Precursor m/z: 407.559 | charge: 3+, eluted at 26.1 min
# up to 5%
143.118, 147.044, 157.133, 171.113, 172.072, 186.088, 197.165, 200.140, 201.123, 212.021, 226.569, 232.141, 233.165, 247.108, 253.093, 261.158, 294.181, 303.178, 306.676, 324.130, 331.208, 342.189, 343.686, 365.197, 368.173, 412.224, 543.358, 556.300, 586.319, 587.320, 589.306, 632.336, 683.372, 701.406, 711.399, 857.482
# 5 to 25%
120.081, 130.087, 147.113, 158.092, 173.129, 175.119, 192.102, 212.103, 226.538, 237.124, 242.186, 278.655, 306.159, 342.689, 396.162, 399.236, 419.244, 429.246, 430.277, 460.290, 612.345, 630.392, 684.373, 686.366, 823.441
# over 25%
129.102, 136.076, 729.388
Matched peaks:
- y1 +R, 175.119
- y4 +TLA, 460.290
- y6 +GD, 632.336
- y7 +P, 729.388
- y7^2, 365.197
- y8 +K, 857.482
- y8^2, 429.246
- y1-NH3, 158.092
- b2-H2O, 247.108
- a2, 237.124
- imm(Y), 136.076
First choice: YTVKPGDTLAR
Match confidence: 99%
PTMs: none
Elemental formula: C54H89N15O17
Calculated monoisotopic mass: 1219.6561 Da
Bonds covered: 5 of 10
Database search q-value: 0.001
Termini: one end was not made by the enzyme
Stretches of unproven order: Y1-V3, G6-D7, T8-A10

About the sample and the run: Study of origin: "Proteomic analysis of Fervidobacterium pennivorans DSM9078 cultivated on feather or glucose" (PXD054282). Organism: Fervidobacterium pennivorans DSM 9078. Sample conditions: strain: DSM 9078; genome: CP003260. enzyme=trypsin. Instrument used: Orbitrap Exploris 480.